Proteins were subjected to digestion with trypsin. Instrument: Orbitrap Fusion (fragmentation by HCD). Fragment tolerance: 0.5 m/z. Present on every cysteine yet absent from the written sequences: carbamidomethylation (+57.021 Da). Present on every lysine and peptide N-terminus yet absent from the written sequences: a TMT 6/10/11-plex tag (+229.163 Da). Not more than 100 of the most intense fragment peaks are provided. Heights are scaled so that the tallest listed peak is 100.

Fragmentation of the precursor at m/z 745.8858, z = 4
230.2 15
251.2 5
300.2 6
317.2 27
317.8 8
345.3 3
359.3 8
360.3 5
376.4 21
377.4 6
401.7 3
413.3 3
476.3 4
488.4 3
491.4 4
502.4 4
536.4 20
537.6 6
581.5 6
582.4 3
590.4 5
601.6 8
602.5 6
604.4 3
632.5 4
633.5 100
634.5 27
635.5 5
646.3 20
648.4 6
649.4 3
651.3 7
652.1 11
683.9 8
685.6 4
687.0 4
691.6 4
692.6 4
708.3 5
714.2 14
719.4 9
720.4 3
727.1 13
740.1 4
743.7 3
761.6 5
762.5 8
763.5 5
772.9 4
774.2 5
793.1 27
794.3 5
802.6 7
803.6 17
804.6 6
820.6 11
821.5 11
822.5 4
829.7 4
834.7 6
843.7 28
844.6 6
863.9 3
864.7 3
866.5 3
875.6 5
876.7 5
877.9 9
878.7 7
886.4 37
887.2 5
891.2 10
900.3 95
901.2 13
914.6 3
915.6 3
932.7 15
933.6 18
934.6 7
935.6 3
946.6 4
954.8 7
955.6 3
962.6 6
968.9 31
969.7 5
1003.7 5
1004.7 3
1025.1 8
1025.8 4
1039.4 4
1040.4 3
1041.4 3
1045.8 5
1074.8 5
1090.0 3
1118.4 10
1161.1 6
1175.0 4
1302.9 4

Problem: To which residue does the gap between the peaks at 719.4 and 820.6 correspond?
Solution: The gap amounts to 101.2; the matching residue is threonine (T) at residue mass 101.0.

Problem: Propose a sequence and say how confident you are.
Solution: DMNETLPGERPDTIHLEGLPCK (confident)

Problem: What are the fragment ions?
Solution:
y1 376.4
y2 536.4
y3 633.5
y5 803.6
y6 932.7
y7 1045.8
b1 345.3
b2 476.3
b3 590.4
b4 719.4
b5 820.6
b6 933.6
b12^2 793.1
b13^2 843.7
b14^2 900.3
b15^2 968.9
b15^3 646.3
b18^2 1118.4
y1-17 359.3
y6-18 914.6
b14-18^2 891.2
a1 or y3^2 317.2
y1 M+1 377.4
y2 M+1 537.6
y3 M+1 634.5
b4 M+1 720.4
y5 M+1 804.6
b6 M+1 934.6

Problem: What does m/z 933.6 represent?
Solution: The ion b6 gives the peak at m/z 933.6; it corresponds to the first 6 residues (DMNETL), charge 1+.

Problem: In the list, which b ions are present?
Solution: b1, b2, b3, b4, b5, b6, b12, b13, b14, b15 and b18.